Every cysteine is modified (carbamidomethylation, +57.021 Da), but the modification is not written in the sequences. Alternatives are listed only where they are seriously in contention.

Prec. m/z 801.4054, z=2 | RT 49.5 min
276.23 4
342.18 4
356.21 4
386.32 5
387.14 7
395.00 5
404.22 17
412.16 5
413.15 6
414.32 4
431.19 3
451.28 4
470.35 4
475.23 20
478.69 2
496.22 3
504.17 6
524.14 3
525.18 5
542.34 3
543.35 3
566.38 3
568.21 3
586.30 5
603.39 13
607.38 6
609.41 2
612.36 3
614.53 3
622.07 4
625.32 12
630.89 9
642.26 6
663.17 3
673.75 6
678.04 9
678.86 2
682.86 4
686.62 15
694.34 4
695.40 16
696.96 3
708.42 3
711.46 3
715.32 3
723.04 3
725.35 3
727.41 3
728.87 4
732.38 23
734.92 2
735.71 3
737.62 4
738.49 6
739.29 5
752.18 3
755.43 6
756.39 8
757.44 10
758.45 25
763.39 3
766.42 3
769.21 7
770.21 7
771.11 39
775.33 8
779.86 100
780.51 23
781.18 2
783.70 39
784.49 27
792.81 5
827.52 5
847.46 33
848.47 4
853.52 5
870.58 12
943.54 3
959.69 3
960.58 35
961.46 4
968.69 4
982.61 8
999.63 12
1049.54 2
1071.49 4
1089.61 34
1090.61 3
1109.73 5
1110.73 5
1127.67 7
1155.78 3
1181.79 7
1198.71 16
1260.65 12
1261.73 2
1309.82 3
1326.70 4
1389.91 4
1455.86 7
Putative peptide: VIEK[+43.0058]ELDEQAQEK (high, 90%)
Mods: carbamylation on K4; Precursor error: +1.1 ppm; Bond coverage: 11 of 12; From protein: ATP synthase subunit b (atpF, P37814); Observed mass: 1600.796 Da
Fragment assignments:
- 276.23: y2
- 404.22: y3
- 475.23: y4
- 603.39: y5
- 732.38: y6
- 847.46: y7
- 960.58: y8
- 1089.61: y9
- 1260.65: y10
- 630.89: y10²⁺
- 695.40: y11²⁺
- 755.43: b6
- 870.58: b7
- 999.63: b8
- 1127.67: b9
- 1198.71: b10
- 1326.70: b11
- 1455.86: b12
- 386.32: y3-H2O
- 943.54: y8-NH3
- 1071.49: y9-H2O
- 686.62: y11-H2O²⁺
- 625.32: b5-NH3
- 738.49: b6-NH3
- 853.52: b7-NH3
- 982.61: b8-NH3
- 848.47: y7+i
- 961.46: y8+i
- 1090.61: y9+i
- 1261.73: y10+i

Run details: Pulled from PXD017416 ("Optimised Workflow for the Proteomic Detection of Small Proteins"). This sample is of Bacillus subtilis subsp. subtilis str. 168 origin. Cleavage enzyme: trypsin. Fragmentation was done with CID. Fragment tolerance: 0.5 m/z.